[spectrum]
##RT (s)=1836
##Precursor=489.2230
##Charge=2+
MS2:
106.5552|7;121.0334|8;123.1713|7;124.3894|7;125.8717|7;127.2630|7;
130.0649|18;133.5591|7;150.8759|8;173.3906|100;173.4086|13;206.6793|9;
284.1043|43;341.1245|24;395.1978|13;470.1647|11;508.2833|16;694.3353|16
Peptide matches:
1) WN[-17.0265]GELTM[+15.9949]K [0.40]
2) another sequence or form [0.60]
Precursor neutral mass: 976.431 Da
What each peak is:
395.1978	y3
508.2833	y4
694.3353	y6
284.1043	b2
341.1245	b3
470.1647	b4

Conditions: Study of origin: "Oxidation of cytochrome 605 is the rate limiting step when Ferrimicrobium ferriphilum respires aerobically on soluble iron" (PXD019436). Source species: Ferrimicrobium acidiphilum DSM 19497. The peptides result from digestion with trypsin. The fragmentation method was HCD, and the measurements were made on Orbitrap Fusion.